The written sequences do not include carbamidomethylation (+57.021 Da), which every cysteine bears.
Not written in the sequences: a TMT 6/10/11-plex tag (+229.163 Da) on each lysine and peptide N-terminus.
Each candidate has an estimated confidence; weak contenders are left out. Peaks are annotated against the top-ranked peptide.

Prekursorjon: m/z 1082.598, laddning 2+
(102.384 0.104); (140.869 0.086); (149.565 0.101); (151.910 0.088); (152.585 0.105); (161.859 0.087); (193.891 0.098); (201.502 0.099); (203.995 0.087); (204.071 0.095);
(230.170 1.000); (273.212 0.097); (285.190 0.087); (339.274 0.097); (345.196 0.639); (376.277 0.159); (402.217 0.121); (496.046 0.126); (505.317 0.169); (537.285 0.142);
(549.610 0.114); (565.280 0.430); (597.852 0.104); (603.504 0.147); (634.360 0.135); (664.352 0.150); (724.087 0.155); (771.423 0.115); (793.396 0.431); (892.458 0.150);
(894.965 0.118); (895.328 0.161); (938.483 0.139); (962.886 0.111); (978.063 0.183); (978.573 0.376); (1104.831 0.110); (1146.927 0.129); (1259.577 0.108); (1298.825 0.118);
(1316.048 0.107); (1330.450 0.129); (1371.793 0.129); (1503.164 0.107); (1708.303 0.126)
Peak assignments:
376.277 → y1 +K
505.317 → y2 +E
634.360 → y3 +E
771.423 → y4 +H
1371.793 → y8
345.196 → b1 +D
402.217 → b2 +G
565.280 → b3 +Y
664.352 → b4 +V
793.396 → b5 +E
892.458 → b6 +V
894.965 → b12++
537.285 → a3
230.170 → intact tag
Candidates:
#1 DGYVEVSGKHEEK (99%)
Modified residues: only the fixed ones
Explained intensity: 51%
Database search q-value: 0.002
Protein: Heat shock protein beta-8 (Hspb8, Q9JK92)

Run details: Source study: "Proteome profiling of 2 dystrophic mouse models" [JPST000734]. Sample species: Mus musculus. Sample conditions: strain: C57BL/6 background; material: tibialis anterior muscle; health: mixed: healthy and Duchenne muscular dystrophy models; multiplexed genotypes: wild type, mdx, mdx52 (3 mice each); fraction: IEF fraction 68. The proteins had been digested by trypsin. Which instrument and fragmentation? Q Exactive and HCD.